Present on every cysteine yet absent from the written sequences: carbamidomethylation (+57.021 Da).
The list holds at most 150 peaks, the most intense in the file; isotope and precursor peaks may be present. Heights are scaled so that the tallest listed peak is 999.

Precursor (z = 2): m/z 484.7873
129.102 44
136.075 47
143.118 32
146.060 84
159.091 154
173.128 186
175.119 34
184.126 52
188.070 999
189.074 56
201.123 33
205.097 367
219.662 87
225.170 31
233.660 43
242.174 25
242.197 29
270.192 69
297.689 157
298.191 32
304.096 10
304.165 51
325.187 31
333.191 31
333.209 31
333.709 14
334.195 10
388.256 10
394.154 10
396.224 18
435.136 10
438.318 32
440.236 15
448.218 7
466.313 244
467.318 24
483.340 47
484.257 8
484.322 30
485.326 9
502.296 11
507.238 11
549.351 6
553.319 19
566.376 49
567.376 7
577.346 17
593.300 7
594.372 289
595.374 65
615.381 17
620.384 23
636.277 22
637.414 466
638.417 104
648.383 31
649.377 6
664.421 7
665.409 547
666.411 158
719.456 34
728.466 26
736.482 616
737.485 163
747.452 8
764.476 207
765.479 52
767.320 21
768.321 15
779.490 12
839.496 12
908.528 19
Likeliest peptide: RIPVQAVW (very high, 98%)
Modified residues: none
Calculated monoisotopic mass: 967.5603 Da
Observed mass: 967.560 Da
Cleavage: one end was not made by the enzyme
Order not fixed by the main ion series: R1-I2, P3-V4
Fragment annotation:
| m/z | ion |
|---|---|
| 159.091 | immonium W |
| 205.097 | y_1 |
| 233.660 | b_4^2+ |
| 242.197 | a_2 |
| 270.192 | b_2 |
| 297.689 | b_5^2+ |
| 298.191 | b_5^2+ iso1 |
| 304.165 | y_2 |
| 325.187 | internal PVQ |
| 333.209 | b_6^2+ |
| 333.709 | b_6^2+ iso1 |
| 396.224 | internal PVQA |
| 438.318 | a_4 |
| 466.313 | b_4 |
| 467.318 | b_4 iso1 |
| 566.376 | a_5 |
| 567.376 | a_5 iso1 |
| 577.346 | b_5-NH3 |
| 594.372 | b_5 |
| 595.374 | b_5 iso1 |
| 637.414 | a_6 |
| 638.417 | a_6 iso1 |
| 648.383 | b_6-NH3 |
| 665.409 | b_6 |
| 666.411 | b_6 iso1 |
| 736.482 | a_7 |
| 737.485 | a_7 iso1 |
| 747.452 | b_7-NH3 |
| 764.476 | b_7 |
| 765.479 | b_7 iso1 |

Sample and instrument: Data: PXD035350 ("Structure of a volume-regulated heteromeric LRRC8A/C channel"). The study's record names Homo sapiens and Mus musculus. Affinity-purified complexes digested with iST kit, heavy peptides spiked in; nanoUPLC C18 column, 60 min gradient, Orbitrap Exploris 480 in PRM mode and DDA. Digestion enzyme: trypsin. Run on Orbitrap Exploris 480.